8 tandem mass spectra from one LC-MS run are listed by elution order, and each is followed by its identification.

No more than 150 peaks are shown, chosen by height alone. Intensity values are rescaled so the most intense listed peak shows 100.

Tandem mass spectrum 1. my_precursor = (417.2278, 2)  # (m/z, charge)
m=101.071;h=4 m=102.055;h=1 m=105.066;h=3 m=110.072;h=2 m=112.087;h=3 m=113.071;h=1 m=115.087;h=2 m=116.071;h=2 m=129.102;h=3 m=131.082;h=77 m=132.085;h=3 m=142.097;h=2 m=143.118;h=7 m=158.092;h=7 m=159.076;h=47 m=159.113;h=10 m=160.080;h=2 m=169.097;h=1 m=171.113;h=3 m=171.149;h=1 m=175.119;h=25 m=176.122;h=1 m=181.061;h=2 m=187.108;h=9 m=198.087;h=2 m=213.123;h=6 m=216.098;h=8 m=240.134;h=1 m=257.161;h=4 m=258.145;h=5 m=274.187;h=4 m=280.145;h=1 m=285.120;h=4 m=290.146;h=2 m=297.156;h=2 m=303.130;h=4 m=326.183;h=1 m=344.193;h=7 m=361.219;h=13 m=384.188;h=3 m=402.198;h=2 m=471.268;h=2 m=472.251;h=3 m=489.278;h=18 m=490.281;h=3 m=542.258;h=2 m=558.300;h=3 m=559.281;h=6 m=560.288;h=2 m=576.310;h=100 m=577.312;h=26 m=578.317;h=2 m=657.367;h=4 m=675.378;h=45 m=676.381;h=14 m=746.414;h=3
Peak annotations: 101.07 imm Q, 112.09 imm R-NH3, 131.08 a2, 132.09 a2 isotope, 143.12 internal AV-CO, 158.09 y1-NH3, 159.08 b2, 159.11 internal VS-CO, 160.08 b2 isotope, 169.10 internal VS-H2O, 171.11 internal AV, 175.12 y1, 176.12 y1 isotope, 187.11 internal VS, 198.09 internal SQ-H2O, 216.10 internal SQ, 240.13 b3-H2O, 257.16 y2-NH3, 258.15 b3, 274.19 y2, 280.15 y5-NH3++, 285.12 internal SQS-H2O, 303.13 internal SQS, 344.19 y3-NH3, 361.22 y3, 402.20 internal VSQS, 471.27 y4-H2O, 472.25 y4-NH3, 489.28 y4, 490.28 y4 isotope, 542.26 b6-H2O, 558.30 y5-H2O, 559.28 y5-NH3, 560.29 y5-NH3 isotope, 576.31 y5, 577.31 y5 isotope, 578.32 y5 2nd isotope, 657.37 y6-H2O, 675.38 y6, 676.38 y6 isotope, 746.41 y7
Plausible peptides: {"SAVSQSVR": "99%"}
Theoretical neutral mass: 832.4403 Da | Share of listed intensity explained: 94% | Bonds covered: 7 of 7 | From protein: Cyanobacterial aminoacyl-tRNA synthetase CAAD domain-containing protein (Synpcc7942_1832, Q31M57) | Position in protein: 10-17 | Specificity: one end was not made by the enzyme

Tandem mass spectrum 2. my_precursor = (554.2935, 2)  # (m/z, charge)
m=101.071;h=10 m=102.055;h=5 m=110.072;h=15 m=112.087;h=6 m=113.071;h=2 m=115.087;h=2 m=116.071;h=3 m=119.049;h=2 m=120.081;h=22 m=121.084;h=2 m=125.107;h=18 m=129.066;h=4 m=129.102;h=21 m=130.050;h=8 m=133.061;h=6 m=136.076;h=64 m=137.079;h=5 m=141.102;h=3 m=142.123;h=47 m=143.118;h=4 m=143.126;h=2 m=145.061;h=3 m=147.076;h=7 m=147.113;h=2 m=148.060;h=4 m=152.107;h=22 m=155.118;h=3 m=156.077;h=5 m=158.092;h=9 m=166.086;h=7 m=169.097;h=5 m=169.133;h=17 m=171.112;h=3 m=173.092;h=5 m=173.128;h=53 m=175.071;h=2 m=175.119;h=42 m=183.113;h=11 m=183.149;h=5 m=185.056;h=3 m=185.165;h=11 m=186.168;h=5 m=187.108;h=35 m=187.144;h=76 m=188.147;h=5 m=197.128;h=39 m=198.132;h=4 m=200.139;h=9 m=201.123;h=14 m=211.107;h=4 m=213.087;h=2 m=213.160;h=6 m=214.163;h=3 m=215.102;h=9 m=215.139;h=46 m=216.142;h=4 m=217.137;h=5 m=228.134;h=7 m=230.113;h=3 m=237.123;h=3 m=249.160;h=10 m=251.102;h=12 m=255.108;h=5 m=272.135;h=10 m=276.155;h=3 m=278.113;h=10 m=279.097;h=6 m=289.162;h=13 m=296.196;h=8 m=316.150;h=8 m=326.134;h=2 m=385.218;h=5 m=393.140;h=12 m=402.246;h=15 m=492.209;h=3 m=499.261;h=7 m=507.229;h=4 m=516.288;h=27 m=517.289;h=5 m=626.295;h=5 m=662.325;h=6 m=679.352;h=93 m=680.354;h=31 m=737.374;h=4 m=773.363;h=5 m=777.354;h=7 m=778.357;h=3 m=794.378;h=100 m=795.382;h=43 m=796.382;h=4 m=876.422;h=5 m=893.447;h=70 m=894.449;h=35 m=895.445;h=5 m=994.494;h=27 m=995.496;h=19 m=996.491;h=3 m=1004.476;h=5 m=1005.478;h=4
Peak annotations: 112.09 imm R-NH3, 136.08 imm Y, 137.08 imm Y isotope, 158.09 y1-NH3, 173.13 internal TV-CO, 175.12 y1, 183.11 internal TV-H2O, 187.11 internal VD-CO, 187.14 a2, 188.15 a2 isotope, 197.13 b2-H2O, 198.13 b2-H2O isotope, 200.14 internal NL-CO, 201.12 internal TV, 215.10 internal VD, 215.14 b2, 216.14 b2 isotope, 228.13 internal NL, 251.10 internal DY-CO, 272.14 y2-NH3, 278.11 internal YN, 279.10 internal DY, 289.16 y2, 296.20 b3-H2O, 316.15 internal TVD, 385.22 y3-NH3, 393.14 internal DYN, 402.25 y3, 492.21 internal VDYN, 499.26 y4-NH3, 516.29 y4, 517.29 y4 isotope, 662.33 y5-NH3, 679.35 y5, 680.35 y5 isotope, 777.35 y6-NH3, 778.36 y6-NH3 isotope, 794.38 y6, 795.38 y6 isotope, 796.38 y6 2nd isotope, 876.42 y7-NH3, 893.45 y7, 894.45 y7 isotope, 895.45 y7 2nd isotope, 994.49 y8, 995.50 y8 isotope, 996.49 y8 2nd isotope
Plausible peptides: {"LTVDYNLNR": "99%"}
Theoretical neutral mass: 1106.5720 Da | Share of listed intensity explained: 74% | Bonds covered: 8 of 8 | Specificity: one end was not made by the enzyme

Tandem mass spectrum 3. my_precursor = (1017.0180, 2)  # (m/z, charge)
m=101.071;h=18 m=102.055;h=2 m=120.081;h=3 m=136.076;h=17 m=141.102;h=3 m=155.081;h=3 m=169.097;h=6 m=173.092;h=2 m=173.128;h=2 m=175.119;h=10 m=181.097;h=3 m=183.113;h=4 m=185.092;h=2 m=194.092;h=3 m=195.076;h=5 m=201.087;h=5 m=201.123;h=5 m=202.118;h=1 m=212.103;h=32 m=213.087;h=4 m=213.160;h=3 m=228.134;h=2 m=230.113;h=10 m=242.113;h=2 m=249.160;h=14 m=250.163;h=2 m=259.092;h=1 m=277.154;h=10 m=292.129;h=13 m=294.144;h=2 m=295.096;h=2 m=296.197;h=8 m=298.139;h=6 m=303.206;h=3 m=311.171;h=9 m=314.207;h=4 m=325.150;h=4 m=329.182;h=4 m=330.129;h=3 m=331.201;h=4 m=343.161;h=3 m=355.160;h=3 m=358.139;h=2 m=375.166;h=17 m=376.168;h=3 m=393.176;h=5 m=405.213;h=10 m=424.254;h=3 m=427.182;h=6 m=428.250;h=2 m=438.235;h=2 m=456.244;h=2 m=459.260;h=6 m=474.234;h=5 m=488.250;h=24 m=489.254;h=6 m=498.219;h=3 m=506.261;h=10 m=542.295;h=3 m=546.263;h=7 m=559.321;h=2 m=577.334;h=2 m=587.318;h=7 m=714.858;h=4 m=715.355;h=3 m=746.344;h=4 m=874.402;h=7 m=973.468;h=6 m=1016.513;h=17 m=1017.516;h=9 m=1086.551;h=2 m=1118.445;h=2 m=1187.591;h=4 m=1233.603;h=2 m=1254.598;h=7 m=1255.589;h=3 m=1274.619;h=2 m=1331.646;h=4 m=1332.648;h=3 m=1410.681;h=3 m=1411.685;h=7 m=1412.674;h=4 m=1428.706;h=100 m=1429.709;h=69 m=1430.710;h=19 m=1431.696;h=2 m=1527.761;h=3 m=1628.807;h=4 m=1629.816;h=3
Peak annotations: 101.07 imm Q, 102.06 imm E, 136.08 imm Y, 155.08 internal PG, 173.09 internal AE-CO, 173.13 internal TV-CO, 175.12 y1, 183.11 internal TV-H2O, 201.09 internal AE, 201.12 internal TV, 202.12 internal QT-CO, 212.10 internal QT-H2O, 213.16 internal IV, 228.13 internal VQ, 230.11 internal QT, 242.11 internal PGS, 249.16 a2, 250.16 a2 isotope, 277.15 b2, 292.13 internal YQ, 296.20 internal TIV-H2O, 311.17 internal QTV-H2O, 314.21 internal TIV, 329.18 internal QTV, 343.16 internal PGST, 375.17 internal YQT-H2O, 376.17 internal YQT-H2O isotope, 393.18 internal YQT, 405.21 b3, 456.24 internal PGSTI, 488.25 b4-H2O, 489.25 b4-H2O isotope, 506.26 b4, 546.26 y4, 587.32 b5-H2O, 714.86 y13++, 715.36 y13++ isotope, 746.34 y6, 874.40 y7, 973.47 y8, 1086.55 y9, 1187.59 y10, 1274.62 y11, 1331.65 y12, 1332.65 y12 isotope, 1410.68 y13-H2O, 1411.69 y13-NH3, 1428.71 y13, 1429.71 y13 isotope, 1430.71 y13 2nd isotope, 1527.76 y14, 1628.81 y15, 1629.82 y15 isotope
Plausible peptides: {"LYQTVPGSTIVQAEQQDR": "99%"}
Theoretical neutral mass: 2032.0225 Da | Share of listed intensity explained: 79% | Bonds covered: 13 of 17 | From protein: Phycobiliprotein ApcE (apcE, P28035) | Position in protein: 16-33 | Specificity: one end was not made by the enzyme

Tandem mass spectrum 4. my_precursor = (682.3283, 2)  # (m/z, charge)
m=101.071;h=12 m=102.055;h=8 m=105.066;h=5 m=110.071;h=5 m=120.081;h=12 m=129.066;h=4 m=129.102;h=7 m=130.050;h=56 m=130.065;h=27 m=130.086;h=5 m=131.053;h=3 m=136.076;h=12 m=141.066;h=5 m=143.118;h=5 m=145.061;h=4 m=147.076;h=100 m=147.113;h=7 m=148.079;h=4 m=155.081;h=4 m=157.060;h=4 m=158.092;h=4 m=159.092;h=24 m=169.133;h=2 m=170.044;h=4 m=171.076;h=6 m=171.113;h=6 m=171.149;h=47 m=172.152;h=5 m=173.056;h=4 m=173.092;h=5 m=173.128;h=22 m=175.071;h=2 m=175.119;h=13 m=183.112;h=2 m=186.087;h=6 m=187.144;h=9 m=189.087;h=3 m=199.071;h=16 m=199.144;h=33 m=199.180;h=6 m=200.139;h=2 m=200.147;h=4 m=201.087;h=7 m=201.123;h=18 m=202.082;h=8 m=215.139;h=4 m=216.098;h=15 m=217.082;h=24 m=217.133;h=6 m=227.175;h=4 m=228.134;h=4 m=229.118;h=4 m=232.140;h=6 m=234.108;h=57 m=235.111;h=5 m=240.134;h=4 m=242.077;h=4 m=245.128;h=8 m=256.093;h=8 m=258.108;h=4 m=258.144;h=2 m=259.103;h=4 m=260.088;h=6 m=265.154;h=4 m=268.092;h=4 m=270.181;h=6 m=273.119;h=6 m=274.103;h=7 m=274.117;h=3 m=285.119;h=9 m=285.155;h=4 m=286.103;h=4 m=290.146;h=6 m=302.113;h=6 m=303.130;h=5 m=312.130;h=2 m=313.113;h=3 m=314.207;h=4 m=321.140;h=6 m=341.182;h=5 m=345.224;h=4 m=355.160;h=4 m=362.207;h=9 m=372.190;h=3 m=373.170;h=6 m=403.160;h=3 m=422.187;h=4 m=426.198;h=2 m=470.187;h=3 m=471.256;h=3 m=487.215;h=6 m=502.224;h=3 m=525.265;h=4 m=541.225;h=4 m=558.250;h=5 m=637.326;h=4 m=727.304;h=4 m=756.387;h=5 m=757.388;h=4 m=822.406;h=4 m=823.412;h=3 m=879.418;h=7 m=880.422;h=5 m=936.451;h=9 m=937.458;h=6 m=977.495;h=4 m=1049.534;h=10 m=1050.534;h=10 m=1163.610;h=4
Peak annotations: 101.07 imm Q, 129.07 y1-H2O, 130.05 y1-NH3, 131.05 y1-NH3 isotope, 143.12 internal VA-CO, 145.06 internal SG, 147.08 y1, 148.08 y1 isotope, 157.06 internal SS-H2O, 158.09 internal AN-CO, 159.09 imm W, 171.08 internal TS-H2O, 171.11 internal VA, 171.15 a2, 172.15 a2 isotope, 175.07 internal SS, 186.09 internal AN, 189.09 internal TS, 199.14 b2, 200.15 b2 isotope, 201.12 internal LD-CO, 202.08 internal NS, 216.10 y2-H2O, 217.08 y2-NH3, 229.12 internal LD, 234.11 y2, 235.11 y2 isotope, 240.13 internal SGL-H2O, 258.14 internal SGL, 259.10 internal NSG, 270.18 b3, 273.12 internal ANS, 274.12 internal DW-CO, 285.16 internal VAN, 302.11 internal DW, 303.13 y3-H2O, 321.14 y3, 372.19 internal VANS, 373.17 internal SGLD, 403.16 internal DWT, 422.19 y4, 471.26 b5, 756.39 b8, 757.39 b8 isotope
Plausible peptides: {"VVANSGLDWTSSQ": "99%"}
Theoretical neutral mass: 1362.6416 Da | Share of listed intensity explained: 57% | Bonds covered: 8 of 12 | From protein: Phosphoribosylformylglycinamidine cyclo-ligase (purM, Q31PY7) | Position in protein: 194-206 | Specificity: one end was not made by the enzyme

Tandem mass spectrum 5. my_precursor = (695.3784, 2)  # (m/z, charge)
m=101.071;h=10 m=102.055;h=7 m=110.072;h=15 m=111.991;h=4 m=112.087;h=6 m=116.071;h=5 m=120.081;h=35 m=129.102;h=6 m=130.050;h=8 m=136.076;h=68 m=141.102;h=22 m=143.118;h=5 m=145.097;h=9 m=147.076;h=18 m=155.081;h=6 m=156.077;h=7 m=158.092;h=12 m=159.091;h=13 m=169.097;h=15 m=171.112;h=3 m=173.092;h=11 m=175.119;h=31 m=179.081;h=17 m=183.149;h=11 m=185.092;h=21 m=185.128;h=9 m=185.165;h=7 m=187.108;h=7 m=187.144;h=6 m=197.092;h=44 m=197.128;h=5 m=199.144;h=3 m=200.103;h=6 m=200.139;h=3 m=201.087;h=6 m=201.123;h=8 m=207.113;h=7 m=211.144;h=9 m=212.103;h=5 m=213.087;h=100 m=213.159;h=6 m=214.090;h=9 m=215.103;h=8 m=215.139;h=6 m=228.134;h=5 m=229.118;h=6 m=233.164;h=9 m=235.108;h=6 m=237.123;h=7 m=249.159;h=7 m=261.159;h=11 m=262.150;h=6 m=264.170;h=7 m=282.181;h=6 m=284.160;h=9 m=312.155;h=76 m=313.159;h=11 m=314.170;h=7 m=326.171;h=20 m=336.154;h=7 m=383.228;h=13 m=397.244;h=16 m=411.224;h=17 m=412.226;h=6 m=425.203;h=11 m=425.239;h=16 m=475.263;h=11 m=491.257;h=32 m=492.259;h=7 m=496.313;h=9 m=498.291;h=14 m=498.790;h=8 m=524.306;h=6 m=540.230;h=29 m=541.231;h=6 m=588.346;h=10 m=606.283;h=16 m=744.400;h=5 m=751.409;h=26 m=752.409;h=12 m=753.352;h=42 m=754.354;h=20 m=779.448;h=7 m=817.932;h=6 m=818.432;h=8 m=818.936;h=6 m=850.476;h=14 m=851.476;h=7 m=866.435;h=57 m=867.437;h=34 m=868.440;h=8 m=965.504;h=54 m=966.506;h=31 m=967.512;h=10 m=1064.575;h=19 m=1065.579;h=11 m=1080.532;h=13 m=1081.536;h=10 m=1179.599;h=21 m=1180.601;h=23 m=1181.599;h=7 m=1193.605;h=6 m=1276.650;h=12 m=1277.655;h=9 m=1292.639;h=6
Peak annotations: 101.07 imm Q, 112.09 imm R-NH3, 120.08 imm F, 158.09 y1-NH3, 175.12 y1, 183.15 a2, 211.14 b2, 262.15 y2, 312.16 internal PDV, 313.16 internal PDV isotope, 314.17 internal DVV, 326.17 b3, 397.24 a4, 411.22 internal PDVV, 412.23 internal PDVV isotope, 425.24 b4, 491.26 y4, 492.26 y4 isotope, 496.31 a5, 524.31 b5, 606.28 y5, 753.35 y6, 754.35 y6 isotope, 866.44 y7, 867.44 y7 isotope, 868.44 y7 2nd isotope, 965.50 y8, 966.51 y8 isotope, 967.51 y8 2nd isotope, 1064.58 y9, 1065.58 y9 isotope, 1179.60 y10, 1180.60 y10 isotope, 1181.60 y10 2nd isotope, 1276.65 y11, 1277.66 y11 isotope
Plausible peptides: {"IPDVVLFDQTSR": "90%"}
Theoretical neutral mass: 1388.7300 Da | Share of listed intensity explained: 47% | Bonds covered: 10 of 11

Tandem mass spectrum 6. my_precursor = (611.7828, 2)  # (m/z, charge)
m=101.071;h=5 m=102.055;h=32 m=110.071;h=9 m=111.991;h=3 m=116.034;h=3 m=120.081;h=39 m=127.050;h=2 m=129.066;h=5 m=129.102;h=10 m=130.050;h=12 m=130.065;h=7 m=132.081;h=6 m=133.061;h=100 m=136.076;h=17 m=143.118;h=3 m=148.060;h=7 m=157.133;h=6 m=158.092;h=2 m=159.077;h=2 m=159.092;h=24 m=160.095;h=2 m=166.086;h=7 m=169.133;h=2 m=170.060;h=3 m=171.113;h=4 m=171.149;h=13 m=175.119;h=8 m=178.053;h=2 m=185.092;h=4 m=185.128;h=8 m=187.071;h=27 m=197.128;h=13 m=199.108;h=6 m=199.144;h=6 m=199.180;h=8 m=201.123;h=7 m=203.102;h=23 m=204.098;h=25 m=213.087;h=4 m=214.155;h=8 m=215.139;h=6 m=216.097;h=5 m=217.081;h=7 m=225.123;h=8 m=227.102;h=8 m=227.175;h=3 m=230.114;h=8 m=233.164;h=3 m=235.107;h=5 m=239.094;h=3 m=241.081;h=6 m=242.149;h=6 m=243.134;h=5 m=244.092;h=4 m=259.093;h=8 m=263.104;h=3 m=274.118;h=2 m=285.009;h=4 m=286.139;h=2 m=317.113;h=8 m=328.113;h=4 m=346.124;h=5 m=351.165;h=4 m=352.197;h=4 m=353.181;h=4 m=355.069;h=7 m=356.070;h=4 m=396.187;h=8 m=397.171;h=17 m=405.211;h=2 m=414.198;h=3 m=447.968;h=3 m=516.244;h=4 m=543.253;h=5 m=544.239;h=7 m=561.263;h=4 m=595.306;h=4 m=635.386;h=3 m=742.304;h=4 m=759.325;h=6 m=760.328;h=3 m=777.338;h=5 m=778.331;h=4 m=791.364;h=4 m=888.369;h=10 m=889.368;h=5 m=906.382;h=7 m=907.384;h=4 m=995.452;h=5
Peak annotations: 101.07 a1, 102.06 imm E, 116.03 y1-NH3, 120.08 imm F, 133.06 y1, 143.12 internal LG-CO, 157.13 internal LA-CO, 171.11 internal LG, 185.13 internal LA, 187.07 y2-NH3, 204.10 y2, 214.16 a2, 215.14 internal EL-CO, 217.08 internal SE, 225.12 b2-NH3, 235.11 internal FS, 241.08 internal EE-H2O, 242.15 b2, 243.13 internal EL, 259.09 internal EE, 263.10 internal DF, 286.14 internal LGD, 328.11 internal SEE-H2O, 346.12 internal SEE, 396.19 b4-H2O, 397.17 b4-NH3, 414.20 b4, 543.25 b5-H2O, 544.24 b5-NH3, 561.26 b5, 759.33 b7-H2O, 760.33 b7-H2O isotope, 777.34 b7, 888.37 b8-H2O, 889.37 b8-H2O isotope, 906.38 b8, 907.38 b8 isotope
Plausible peptides: {"QLGDFSEELAN": "99%"}
Theoretical neutral mass: 1221.5513 Da | Share of listed intensity explained: 56% | Bonds covered: 7 of 10 | Specificity: one end was not made by the enzyme

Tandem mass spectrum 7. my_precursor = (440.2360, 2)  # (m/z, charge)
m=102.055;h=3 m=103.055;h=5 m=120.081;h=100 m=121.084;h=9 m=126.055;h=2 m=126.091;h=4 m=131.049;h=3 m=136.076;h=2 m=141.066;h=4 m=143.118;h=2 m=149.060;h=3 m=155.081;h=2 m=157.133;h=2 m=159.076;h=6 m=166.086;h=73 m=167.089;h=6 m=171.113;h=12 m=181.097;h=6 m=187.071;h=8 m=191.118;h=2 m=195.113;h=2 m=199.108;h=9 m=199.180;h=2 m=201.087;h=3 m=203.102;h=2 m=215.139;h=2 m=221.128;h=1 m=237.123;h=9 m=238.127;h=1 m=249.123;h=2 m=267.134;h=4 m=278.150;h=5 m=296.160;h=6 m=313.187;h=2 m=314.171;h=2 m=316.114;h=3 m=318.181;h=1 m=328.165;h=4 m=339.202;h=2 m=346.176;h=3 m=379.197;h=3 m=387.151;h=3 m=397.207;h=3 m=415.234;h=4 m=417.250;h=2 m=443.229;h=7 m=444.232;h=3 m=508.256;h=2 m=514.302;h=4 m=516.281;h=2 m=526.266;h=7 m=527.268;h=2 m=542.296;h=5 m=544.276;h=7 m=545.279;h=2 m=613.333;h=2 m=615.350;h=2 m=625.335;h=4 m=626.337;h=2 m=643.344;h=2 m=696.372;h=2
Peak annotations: 120.08 imm F, 121.08 imm F isotope, 166.09 y1, 167.09 y1 isotope, 171.11 a2, 181.10 b2-H2O, 195.11 internal PP, 199.11 b2, 221.13 internal TF-CO, 237.12 y2, 238.13 y2 isotope, 249.12 internal TF, 278.15 b3-H2O, 296.16 b3, 318.18 y3-H2O, 328.17 internal PTF-H2O, 346.18 internal PTF, 379.20 b4-H2O, 397.21 b4, 443.23 internal PPTF, 444.23 internal PPTF isotope, 516.28 a5, 526.27 b5-H2O, 527.27 b5-H2O isotope, 542.30 internal PPTFV, 544.28 b5, 545.28 b5 isotope, 613.33 internal PPTFVA, 615.35 a6, 625.34 b6-H2O, 626.34 b6-H2O isotope, 643.34 b6, 696.37 b7-H2O
Plausible peptides: {"TPPTFVAF": "99%"}
Theoretical neutral mass: 878.4538 Da | Share of listed intensity explained: 79% | Bonds covered: 6 of 7 | Specificity: one end was not made by the enzyme

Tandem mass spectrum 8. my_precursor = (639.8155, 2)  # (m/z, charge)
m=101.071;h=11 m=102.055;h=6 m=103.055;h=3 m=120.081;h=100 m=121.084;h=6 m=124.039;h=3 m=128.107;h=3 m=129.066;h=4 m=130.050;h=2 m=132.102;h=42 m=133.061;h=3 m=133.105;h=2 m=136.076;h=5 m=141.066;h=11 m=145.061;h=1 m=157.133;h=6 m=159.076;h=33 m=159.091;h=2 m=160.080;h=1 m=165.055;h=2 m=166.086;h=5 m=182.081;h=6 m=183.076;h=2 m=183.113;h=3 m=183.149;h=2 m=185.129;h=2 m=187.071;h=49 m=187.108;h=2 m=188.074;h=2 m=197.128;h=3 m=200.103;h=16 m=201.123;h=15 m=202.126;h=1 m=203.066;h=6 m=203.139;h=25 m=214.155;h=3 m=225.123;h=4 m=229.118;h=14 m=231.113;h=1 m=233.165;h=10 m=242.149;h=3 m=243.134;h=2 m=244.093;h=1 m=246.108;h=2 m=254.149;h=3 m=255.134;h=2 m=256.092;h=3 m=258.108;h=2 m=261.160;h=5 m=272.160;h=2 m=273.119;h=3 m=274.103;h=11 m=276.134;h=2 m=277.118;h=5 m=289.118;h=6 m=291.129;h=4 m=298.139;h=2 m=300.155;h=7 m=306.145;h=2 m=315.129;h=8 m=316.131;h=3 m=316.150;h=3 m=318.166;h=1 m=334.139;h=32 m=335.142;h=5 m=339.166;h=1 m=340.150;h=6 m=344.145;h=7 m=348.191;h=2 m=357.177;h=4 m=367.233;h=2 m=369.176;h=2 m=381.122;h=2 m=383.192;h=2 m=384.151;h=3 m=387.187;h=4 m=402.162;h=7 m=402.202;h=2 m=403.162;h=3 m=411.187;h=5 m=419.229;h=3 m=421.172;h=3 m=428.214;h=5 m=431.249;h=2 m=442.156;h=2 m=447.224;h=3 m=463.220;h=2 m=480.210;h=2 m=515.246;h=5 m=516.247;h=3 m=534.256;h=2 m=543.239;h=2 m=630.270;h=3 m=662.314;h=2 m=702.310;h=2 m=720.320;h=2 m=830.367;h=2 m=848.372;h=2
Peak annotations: 101.07 imm Q, 102.06 imm E, 120.08 imm F, 121.08 imm F isotope, 132.10 y1, 133.11 y1 isotope, 159.08 a2, 160.08 a2 isotope, 183.11 internal LS-H2O, 185.13 y2-H2O, 187.07 b2, 188.07 b2 isotope, 200.10 internal AQ, 201.12 internal LS, 202.13 internal LS isotope, 203.07 internal SD, 203.14 y2, 214.16 internal QL-CO, 229.12 internal LD, 233.17 internal FL-CO, 242.15 internal QL, 256.09 internal SDA-H2O, 261.16 internal FL, 274.10 internal SDA, 277.12 internal EF, 298.14 internal LSD-H2O, 300.16 y3-H2O, 306.15 a3, 315.13 internal DAQ, 316.13 internal DAQ isotope, 316.15 internal LSD, 318.17 y3, 334.14 b3, 335.14 b3 isotope, 348.19 internal FLS, 357.18 internal QLD, 387.19 internal LSDA, 402.16 internal SDAQ, 403.16 internal SDAQ isotope, 419.23 a4, 428.21 internal DAQL, 431.25 y4, 447.22 b4, 463.22 internal FLSD, 534.26 b5, 702.31 b7-H2O, 720.32 b7, 830.37 b8-H2O, 848.37 b8
Plausible peptides: {"GEFLSDAQLDAL": "99%"}
Theoretical neutral mass: 1277.6139 Da | Share of listed intensity explained: 76% | Bonds covered: 9 of 11 | Specificity: one end was not made by the enzyme

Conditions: Biological source: Synechococcus elongatus PCC 7942 = FACHB-805. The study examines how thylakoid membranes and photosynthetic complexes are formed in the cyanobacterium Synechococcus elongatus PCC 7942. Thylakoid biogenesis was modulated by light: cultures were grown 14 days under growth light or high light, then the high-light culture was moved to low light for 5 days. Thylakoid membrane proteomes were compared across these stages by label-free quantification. Digest: trypsin. The instrument used was Q Exactive.